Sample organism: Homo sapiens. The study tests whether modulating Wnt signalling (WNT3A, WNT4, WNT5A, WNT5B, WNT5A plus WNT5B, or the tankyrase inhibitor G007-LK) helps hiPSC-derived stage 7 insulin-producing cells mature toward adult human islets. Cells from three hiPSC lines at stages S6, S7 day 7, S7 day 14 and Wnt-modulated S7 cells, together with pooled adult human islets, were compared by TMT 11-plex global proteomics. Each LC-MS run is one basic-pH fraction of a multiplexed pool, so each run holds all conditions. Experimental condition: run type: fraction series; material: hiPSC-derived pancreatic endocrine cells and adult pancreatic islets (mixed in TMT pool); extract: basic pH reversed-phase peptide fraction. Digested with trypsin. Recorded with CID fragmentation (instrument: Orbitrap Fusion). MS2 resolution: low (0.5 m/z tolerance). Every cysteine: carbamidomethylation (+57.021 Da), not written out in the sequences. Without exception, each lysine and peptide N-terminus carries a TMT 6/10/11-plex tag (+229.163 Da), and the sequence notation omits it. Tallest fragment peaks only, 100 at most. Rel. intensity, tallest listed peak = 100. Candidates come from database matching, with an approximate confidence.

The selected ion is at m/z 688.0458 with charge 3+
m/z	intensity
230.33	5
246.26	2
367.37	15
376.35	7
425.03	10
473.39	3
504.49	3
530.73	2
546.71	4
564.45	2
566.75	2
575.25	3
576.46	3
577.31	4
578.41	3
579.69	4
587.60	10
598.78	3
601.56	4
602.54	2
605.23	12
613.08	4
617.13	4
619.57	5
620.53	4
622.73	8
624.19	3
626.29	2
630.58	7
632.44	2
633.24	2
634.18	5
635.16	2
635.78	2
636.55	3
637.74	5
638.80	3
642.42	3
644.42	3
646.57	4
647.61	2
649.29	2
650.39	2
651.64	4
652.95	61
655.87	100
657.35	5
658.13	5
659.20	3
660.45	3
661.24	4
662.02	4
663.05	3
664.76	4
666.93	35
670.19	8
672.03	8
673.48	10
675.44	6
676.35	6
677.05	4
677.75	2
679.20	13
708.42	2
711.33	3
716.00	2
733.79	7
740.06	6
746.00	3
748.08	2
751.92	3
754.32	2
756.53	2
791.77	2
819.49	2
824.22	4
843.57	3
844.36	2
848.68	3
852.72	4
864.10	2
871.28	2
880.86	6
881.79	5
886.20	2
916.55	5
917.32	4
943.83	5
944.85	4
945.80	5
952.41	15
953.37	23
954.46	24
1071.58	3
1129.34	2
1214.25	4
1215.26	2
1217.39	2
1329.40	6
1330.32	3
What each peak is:
| m/z | ion |
|---|---|
| 376.35 | y1 +K |
| 367.37 | y2++ +K |
| 848.68 | y3 +D |
| 425.03 | y3++ |
| 756.53 | y8++ |
| 711.33 | b4 |
Proposed sequence: ASYCIFQDDKK
Confidence: very high
Formula: C84[13C]12H151N18[15N]3O26S
Precursor mass error: -0.9 ppm
Intensity explained: 6%
Backbone bonds with an ion: 5 of 10
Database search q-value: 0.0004
Protein match: Histone-lysine N-methyltransferase 2B (KMT2B, Q9UMN6)
Neutral mass: 2061.116 Da
Residues whose order the peaks leave open: A1-Y3, I5-D8